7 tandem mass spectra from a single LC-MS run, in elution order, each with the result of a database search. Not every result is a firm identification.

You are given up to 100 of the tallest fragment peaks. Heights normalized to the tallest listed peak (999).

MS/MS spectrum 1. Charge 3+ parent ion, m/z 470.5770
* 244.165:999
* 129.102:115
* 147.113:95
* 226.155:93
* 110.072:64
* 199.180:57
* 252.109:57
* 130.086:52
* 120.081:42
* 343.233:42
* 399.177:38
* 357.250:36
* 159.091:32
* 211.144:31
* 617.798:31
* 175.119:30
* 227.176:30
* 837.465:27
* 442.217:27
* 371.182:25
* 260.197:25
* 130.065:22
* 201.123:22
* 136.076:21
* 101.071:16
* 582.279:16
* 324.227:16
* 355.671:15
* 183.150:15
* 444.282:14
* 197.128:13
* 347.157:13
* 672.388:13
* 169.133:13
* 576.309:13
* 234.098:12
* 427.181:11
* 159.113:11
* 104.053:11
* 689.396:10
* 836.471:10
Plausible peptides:
- KH(+57.02)DNWDLTPVK [20%]
- K(+57.02)HDNWDLTPVK [5%]
- none of these [75%]
Peak identities for the first candidate: Imm-H at 110.072 | y1-H2O at 129.102 | y1-NH3 at 130.086 | y1 at 147.113 | Imm-W at 159.091 | y3 at 343.233 | b6^2 at 427.181 | y4 at 444.282 | y6 at 672.388

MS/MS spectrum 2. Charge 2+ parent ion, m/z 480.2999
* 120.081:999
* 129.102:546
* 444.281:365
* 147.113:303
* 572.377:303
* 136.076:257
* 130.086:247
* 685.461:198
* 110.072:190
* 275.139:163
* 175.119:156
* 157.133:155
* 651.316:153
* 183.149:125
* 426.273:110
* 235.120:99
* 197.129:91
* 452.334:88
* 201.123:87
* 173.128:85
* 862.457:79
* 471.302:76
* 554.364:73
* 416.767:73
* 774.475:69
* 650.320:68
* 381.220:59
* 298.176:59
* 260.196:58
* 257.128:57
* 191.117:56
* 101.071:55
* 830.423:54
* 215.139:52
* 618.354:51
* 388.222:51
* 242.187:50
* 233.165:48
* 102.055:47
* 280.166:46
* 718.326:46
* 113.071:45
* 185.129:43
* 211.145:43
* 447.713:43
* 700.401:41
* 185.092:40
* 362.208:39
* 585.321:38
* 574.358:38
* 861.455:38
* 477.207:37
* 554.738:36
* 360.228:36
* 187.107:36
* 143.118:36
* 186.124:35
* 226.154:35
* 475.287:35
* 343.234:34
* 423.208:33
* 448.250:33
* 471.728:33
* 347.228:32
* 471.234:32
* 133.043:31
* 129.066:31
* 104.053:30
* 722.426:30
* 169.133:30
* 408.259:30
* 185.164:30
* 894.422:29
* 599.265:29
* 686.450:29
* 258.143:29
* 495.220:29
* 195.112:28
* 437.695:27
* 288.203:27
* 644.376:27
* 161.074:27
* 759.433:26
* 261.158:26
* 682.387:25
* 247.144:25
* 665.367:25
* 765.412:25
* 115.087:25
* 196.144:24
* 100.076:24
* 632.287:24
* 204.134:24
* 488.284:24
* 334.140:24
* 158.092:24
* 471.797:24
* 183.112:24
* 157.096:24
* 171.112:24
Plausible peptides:
- (+27.99)-VFIKPSIK [90%]
Peak identities: a1 at 100.076 | Imm-F at 120.081 | y1-H2O at 129.102 | y1-NH3 at 130.086 | y1 at 147.113 | int. PS-CO at 157.096 | int. SI-CO at 173.128 | int. SI-H2O at 183.112 | int. PS at 185.092 | int. SI at 201.123 | int. KP at 226.154 | int. FI-CO at 233.165 | y2-H2O at 242.187 | a2 at 247.144 | b2-H2O at 257.128 | y2 at 260.196 | int. FI at 261.158 | b2 at 275.139 | int. PSI-H2O at 280.166 | int. PSI at 298.176 | y6^2 at 343.234 | y3 at 347.228 | a3 at 360.228 | b3 at 388.222 | y7^2 at 416.767 | y4-H2O at 426.273 | y4 at 444.281 | y5-H2O at 554.364 | y5 at 572.377 | b6-H2O at 682.387 | y6 at 685.461 | b6 at 700.401

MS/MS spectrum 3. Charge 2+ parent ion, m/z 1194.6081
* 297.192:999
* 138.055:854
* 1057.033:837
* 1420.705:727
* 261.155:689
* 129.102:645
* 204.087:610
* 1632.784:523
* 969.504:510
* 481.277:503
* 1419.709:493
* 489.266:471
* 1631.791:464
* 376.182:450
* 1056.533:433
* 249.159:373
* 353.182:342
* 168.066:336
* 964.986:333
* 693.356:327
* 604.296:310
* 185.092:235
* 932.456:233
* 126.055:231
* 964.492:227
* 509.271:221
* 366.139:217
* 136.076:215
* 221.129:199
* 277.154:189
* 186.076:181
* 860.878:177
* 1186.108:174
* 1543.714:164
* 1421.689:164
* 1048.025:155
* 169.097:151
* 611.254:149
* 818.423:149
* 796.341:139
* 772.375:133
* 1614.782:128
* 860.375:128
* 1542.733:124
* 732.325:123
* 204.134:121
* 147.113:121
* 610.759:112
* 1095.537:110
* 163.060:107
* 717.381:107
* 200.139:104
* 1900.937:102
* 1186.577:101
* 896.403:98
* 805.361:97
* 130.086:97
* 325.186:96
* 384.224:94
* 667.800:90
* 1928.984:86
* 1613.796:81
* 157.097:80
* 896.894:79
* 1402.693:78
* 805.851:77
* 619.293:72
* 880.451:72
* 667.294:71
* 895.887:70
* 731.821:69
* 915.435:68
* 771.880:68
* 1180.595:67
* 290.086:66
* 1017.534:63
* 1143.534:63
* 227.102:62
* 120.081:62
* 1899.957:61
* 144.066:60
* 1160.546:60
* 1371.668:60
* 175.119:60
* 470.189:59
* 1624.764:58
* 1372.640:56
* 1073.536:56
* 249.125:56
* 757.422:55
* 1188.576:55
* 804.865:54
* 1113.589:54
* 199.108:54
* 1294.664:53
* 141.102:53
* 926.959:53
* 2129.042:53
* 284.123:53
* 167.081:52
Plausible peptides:
- YLPSPAKPDPNLYNTLDLN(+0.98)GGK [99%]
Peak identities: y1-H2O at 129.102 | y1-NH3 at 130.086 | Imm-Y at 136.076 | y1 at 147.113 | y2 at 204.134 | a2 at 249.159 | y3 at 261.155 | b2 at 277.154 | int. PAK at 297.192 | int. PNL at 325.186 | int. PSPA at 353.182 | y4 at 376.182 | int. SPAK at 384.224 | int. PSPAK at 481.277 | y5 at 489.266 | int. PAKPD at 509.271 | y6 at 604.296 | y7 at 717.381 | b7 at 757.422 | y8 at 818.423 | y16^2 at 880.451 | y9-NH3 at 915.435 | y18^2 at 964.492 | y18^2+i at 964.986 | b9 at 969.504 | y20-NH3^2 at 1048.025 | y20^2 at 1056.533 | y20^2+i at 1057.033 | y10 at 1095.537 | b11 at 1180.595 | y13-NH3 at 1402.693 | y13 at 1419.709 | y13+i at 1420.705 | y15 at 1631.791 | y15+i at 1632.784 | b17 at 1899.957

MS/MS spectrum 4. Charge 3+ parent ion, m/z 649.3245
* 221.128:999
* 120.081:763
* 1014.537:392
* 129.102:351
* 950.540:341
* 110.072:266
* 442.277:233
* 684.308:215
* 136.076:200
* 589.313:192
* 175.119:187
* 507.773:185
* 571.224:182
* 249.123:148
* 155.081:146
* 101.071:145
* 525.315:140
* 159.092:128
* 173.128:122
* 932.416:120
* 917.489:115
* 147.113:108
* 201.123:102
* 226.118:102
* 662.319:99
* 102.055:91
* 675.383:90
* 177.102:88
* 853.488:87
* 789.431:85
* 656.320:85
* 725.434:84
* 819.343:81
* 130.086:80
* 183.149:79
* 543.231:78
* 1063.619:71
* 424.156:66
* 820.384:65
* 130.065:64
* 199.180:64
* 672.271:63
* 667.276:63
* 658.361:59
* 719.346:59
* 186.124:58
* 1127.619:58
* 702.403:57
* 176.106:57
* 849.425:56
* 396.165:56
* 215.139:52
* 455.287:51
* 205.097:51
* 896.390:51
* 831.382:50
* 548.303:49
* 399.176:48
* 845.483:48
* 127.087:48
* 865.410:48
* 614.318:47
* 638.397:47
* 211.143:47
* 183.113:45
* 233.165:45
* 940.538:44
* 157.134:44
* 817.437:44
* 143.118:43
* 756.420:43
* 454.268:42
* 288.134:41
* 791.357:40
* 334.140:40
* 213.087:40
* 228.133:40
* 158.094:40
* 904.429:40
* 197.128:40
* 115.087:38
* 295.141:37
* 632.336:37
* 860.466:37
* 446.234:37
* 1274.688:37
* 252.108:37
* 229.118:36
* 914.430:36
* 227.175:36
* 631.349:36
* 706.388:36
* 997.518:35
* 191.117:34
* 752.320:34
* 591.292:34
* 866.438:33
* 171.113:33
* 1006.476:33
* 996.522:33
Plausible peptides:
- TFGN(+0.98)NHFLPGASLM(+15.99)GPLR [50%]
- TFGNN(+0.98)HFLPGASLM(+15.99)GPLR [50%]
Peak identities for the first candidate: Imm-H at 110.072 | Imm-F at 120.081 | int. PG-CO at 127.087 | int. PG at 155.081 | y1-NH3 at 158.094 | int. SL-CO at 173.128 | y1 at 175.119 | int. FG-CO at 177.102 | int. SL-H2O at 183.113 | int. LP-CO at 183.149 | int. SL at 201.123 | int. FG at 205.097 | int. LP at 211.143 | a2 at 221.128 | int. PGA at 226.118 | b2 at 249.123 | int. NH at 252.108 | b3-H2O at 288.134 | int. NHF at 399.176 | int. GN(+0.98)NH at 424.156 | y4 at 442.277 | y10^2 at 507.773 | y5-CH4SO at 525.315 | y5 at 589.313 | y6-CH4SO at 638.397 | b6 at 672.271 | y6 at 702.403 | y13^2 at 706.388 | y7-CH4SO at 725.434 | y7 at 789.431 | b7 at 819.343 | y16^2 at 849.425 | y9-CH4SO at 853.488 | y8 at 860.466 | a8 at 904.429 | y9 at 917.489 | b8 at 932.416 | y10-CH4SO at 950.540 | y10-H2O at 996.522 | y10-NH3 at 997.518 | y10 at 1014.537 | y11-CH4SO at 1063.619 | y11 at 1127.619 | y12 at 1274.688

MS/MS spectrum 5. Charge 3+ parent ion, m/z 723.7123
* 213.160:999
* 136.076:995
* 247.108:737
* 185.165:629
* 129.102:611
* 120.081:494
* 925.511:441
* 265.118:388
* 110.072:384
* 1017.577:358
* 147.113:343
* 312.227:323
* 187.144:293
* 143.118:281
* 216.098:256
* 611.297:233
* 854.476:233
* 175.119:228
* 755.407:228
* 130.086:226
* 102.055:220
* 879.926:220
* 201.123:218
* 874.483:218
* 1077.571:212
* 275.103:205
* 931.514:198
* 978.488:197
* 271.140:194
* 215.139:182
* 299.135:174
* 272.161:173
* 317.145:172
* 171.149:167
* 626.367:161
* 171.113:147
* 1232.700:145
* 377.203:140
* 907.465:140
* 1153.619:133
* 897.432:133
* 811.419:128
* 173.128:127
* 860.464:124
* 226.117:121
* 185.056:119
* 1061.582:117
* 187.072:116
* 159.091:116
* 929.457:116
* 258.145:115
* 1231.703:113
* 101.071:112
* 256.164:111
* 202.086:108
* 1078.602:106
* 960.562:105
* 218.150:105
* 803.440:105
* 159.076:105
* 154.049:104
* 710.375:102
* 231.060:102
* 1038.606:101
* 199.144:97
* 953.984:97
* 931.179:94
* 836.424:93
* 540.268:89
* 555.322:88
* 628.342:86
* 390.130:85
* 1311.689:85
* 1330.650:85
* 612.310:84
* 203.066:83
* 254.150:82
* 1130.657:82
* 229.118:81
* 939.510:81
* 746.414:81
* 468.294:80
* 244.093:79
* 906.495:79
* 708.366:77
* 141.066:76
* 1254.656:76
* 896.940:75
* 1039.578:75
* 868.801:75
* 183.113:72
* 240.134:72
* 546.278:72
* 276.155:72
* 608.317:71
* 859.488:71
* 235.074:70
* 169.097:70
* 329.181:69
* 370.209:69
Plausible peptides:
- VLVVGMGN(+0.98)SGTDIAVEASHLAK [90%]
Peak identities: Imm-E at 102.055 | Imm-H at 110.072 | y1-H2O at 129.102 | y1-NH3 at 130.086 | y1 at 147.113 | a2 at 185.165 | y2-NH3 at 201.123 | b2 at 213.160 | y2 at 218.150 | int. VVG at 256.164 | b3 at 312.227 | y4 at 468.294 | y5 at 555.322 | y6 at 626.367 | y7 at 755.407 | y8 at 854.476 | y18^2 at 879.926 | y9 at 925.511 | y19^2 at 929.457 | y10 at 1038.606 | y11 at 1153.619 | y12 at 1254.656 | y13 at 1311.689

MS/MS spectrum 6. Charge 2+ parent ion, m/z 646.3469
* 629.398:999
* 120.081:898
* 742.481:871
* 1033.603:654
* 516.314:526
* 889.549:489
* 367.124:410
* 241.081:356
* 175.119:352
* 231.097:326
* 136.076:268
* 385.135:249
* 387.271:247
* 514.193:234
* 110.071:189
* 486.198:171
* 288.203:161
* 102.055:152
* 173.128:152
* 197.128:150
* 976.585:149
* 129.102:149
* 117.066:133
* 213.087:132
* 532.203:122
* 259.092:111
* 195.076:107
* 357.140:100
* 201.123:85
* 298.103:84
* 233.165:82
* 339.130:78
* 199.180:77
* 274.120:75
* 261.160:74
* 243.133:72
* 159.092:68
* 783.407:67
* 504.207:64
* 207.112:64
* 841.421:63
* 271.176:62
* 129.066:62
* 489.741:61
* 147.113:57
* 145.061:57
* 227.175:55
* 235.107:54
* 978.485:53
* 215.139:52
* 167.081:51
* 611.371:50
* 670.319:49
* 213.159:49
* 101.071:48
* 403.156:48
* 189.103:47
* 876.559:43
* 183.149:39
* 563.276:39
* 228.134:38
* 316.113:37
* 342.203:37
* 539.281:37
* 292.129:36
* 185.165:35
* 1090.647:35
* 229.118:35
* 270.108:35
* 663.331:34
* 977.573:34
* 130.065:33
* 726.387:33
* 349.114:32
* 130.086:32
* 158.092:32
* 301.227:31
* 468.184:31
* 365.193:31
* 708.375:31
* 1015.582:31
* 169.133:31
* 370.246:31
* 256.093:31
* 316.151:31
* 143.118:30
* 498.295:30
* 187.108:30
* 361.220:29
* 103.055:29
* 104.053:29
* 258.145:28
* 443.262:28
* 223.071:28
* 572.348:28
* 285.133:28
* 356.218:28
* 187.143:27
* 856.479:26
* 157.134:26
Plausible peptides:
- EEGSFLLEVLR [99%]
Peak identities: a1 at 102.055 | int. GS-CO at 117.066 | Imm-F at 120.081 | int. GS at 145.061 | y1-NH3 at 158.092 | y1 at 175.119 | int. VL-CO at 185.165 | int. LL-CO at 199.180 | int. EV-CO at 201.123 | int. SF-CO at 207.112 | int. VL at 213.159 | int. LE-CO at 215.139 | int. LL at 227.175 | int. EV at 229.118 | a2 at 231.097 | int. FL-CO at 233.165 | int. SF at 235.107 | b2-H2O at 241.081 | int. LE at 243.133 | b2 at 259.092 | int. FL at 261.160 | y2-NH3 at 271.176 | int. GSF-H2O at 274.120 | y2 at 288.203 | int. GSF at 292.129 | b3-H2O at 298.103 | b3 at 316.113 | int. LEV at 342.203 | int. LLE at 356.218 | y3-NH3 at 370.246 | b4-H2O at 385.135 | y3 at 387.271 | y4 at 516.314 | b5-H2O at 532.203 | y5 at 629.398 | y6 at 742.481 | y7 at 889.549 | y8 at 976.585 | y9 at 1033.603

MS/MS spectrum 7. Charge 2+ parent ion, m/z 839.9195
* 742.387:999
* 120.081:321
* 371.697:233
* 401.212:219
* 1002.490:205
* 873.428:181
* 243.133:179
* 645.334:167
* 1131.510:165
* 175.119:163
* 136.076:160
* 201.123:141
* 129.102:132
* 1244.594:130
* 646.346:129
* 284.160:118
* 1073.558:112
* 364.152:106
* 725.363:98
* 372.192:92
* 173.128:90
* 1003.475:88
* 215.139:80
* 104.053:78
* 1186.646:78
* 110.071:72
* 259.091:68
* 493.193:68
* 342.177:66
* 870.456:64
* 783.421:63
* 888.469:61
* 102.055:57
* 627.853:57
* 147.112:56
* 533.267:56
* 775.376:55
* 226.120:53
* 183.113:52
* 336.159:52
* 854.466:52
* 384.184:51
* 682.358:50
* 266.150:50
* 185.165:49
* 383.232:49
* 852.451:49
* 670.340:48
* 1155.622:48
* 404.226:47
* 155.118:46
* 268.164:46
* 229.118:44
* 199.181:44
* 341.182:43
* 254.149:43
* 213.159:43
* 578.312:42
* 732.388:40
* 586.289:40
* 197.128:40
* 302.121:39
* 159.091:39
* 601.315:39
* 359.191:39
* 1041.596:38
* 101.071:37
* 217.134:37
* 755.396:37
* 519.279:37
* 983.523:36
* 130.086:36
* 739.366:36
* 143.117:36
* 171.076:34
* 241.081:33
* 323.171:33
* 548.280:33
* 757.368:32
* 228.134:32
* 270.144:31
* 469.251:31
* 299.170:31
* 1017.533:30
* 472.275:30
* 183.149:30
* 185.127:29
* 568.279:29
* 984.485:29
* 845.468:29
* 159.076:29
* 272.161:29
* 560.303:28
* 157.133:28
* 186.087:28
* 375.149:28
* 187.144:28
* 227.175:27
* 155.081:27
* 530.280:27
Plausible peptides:
- C(+47.98)VLELADQILETQR [35%]
- none of these [65%]
Peak identities: Imm-Q at 101.071 | Imm-E at 102.055 | y1 at 175.119 | a3 at 336.159 | b3 at 364.152 | y3 at 404.226 | b4 at 493.193 | y4 at 533.267 | y5 at 646.346 | y7-NH3 at 870.456 | y9 at 1073.558 | y10 at 1186.646

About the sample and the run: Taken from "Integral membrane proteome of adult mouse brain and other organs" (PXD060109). Sampled organism(s): Mus musculus. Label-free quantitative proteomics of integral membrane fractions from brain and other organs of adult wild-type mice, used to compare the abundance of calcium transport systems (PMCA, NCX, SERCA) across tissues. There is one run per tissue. Recorded for this sample: genotype: wild type; material: lung; extract: integral membrane fraction (carbonate-extracted); time: adult. For digestion, trypsin was used.